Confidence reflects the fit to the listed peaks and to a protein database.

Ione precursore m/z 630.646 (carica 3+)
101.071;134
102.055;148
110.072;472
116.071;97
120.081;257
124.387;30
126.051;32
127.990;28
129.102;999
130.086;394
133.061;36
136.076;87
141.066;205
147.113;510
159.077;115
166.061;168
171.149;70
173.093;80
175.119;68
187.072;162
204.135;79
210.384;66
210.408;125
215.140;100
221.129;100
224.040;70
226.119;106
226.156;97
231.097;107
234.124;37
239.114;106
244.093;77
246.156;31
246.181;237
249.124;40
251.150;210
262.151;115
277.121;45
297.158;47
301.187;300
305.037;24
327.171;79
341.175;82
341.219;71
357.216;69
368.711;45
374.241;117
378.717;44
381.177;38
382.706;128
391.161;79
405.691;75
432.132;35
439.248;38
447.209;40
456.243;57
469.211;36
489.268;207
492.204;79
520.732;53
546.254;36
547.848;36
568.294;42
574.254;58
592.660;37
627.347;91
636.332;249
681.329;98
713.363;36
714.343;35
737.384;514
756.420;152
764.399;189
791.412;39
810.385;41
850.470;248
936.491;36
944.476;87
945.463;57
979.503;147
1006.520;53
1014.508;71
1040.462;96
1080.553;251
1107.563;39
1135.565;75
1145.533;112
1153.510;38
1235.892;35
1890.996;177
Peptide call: ADKQTHETELTFDQVK
Probability correct: 0.99
Runners-up: none
PTMs: none | Chemical formula: C81H128N22O30 | Calculated mass: 1888.9167 Da | Explained intensity: 60% | Backbone bonds with an ion: 11 of 15 | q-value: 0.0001 | From protein: RNA polymerase sigma factor SigA (sigA, P06224) | Order not shown by the fragments: A1-D2, K3-H6
Identified fragments: 147.113 y1, 246.181 y2, 374.241 y3, 489.268 y4, 636.332 y5, 737.384 y6, 850.470 y7, 979.503 y8, 1080.553 y9, 187.072 b2, 681.329 b6, 341.175 b6 2+, 810.385 b7, 405.691 b7 2+, 1040.462 b9, 520.732 b9 2+, 129.102 y1-H2O, 130.086 y1-NH3, 357.216 y3-NH3, 297.158 b3-H2O, 447.209 b8-H2O 2+, 159.077 a2, 945.463 precursor 2+, 215.140 int. LT, 221.129 int. TF-CO, 231.097 int. ET, 239.114 int. TH, 244.093 int. DQ, 249.124 int. TF, 391.161 int. FDQ, 101.071 immonium Q, 102.055 immonium E, 110.072 immonium H, 120.081 immonium F

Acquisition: Sampled organism(s): Bacillus subtilis subsp. subtilis str. 168. Digest: trypsin. The experiment used Q Exactive as its mass spectrometer.